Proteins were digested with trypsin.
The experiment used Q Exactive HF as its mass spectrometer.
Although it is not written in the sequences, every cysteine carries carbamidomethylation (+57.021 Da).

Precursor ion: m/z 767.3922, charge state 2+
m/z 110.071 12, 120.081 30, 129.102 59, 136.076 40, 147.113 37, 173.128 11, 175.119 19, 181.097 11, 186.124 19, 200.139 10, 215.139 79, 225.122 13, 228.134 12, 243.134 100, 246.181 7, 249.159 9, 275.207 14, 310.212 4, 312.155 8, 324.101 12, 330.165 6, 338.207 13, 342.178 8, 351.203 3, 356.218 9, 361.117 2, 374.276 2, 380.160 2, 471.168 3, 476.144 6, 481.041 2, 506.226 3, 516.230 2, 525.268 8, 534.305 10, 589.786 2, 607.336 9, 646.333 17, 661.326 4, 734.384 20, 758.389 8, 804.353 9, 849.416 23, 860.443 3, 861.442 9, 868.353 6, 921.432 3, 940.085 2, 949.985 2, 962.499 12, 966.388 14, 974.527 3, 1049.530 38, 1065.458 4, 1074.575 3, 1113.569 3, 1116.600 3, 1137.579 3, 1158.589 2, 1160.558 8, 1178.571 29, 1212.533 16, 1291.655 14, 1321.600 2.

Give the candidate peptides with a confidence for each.
ELLESLDAECVKK [good]

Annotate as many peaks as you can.
129.102 [y1-H2O] | 147.113 [y1] | 215.139 [a2] | 225.122 [b2-H2O] | 243.134 [b2] | 275.207 [y2] | 312.155 [LES-H2O internal] | 330.165 [LES internal] | 338.207 [b3-H2O] | 356.218 [b3] | 361.117 [AEC internal] | 374.276 [y3] | 476.144 [DAEC internal] | 525.268 [y9 2+] | 534.305 [y4] | 589.786 [y10 2+] | 646.333 [y11 2+] | 734.384 [y6] | 758.389 [p-H2O 2+] | 849.416 [y7] | 962.499 [y8] | 1049.530 [y9] | 1160.558 [y10-H2O] | 1178.571 [y10] | 1291.655 [y11]

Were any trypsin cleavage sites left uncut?
The enzyme failed to cut after K12, giving a count of 1.